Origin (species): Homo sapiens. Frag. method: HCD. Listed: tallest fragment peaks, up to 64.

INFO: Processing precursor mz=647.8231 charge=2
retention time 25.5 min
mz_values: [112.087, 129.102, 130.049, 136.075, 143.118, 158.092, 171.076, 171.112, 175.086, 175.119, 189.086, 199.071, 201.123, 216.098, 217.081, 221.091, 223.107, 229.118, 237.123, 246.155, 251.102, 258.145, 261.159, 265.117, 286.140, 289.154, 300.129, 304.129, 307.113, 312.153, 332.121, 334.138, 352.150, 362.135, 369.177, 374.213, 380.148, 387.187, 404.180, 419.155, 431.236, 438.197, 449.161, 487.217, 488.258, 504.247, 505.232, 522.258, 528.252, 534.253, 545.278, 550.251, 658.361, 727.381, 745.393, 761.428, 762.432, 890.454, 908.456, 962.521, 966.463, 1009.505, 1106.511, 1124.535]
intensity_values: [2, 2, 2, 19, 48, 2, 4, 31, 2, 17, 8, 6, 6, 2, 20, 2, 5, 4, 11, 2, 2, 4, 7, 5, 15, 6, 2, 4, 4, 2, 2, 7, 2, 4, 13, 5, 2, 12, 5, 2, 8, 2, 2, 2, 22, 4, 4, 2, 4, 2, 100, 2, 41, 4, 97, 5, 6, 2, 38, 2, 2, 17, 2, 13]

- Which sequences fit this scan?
  1) GLDTYSLGGGGAAR, 0.99

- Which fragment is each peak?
  112.087 imm. R-NH3, 136.075 imm. Y, 143.118 a2, 158.092 y1-NH3, 171.112 b2, 175.119 y1, 189.086 DT-CO internal, 199.071 DT-H2O internal, 201.123 SL internal, 217.081 DT internal, 223.107 YS-CO internal, 229.118 LD internal, 237.123 TY-CO internal, 246.155 y2, 251.102 YS internal, 258.145 a3, 265.117 TY internal, 286.140 b3, 334.138 TYS-H2O internal, 352.150 TYS internal, 362.135 DTY-H2O internal, 369.177 b4-H2O, 374.213 y4, 380.148 DTY internal, 387.187 b4, 431.236 y5, 488.258 y6, 522.258 a5, 528.252 y7-NH3, 545.278 y7, 550.251 b5, 658.361 y8, 727.381 y9-H2O, 745.393 y9, 890.454 y10-H2O, 908.456 y10, 1009.505 y11, 1106.511 y12-H2O, 1124.535 y12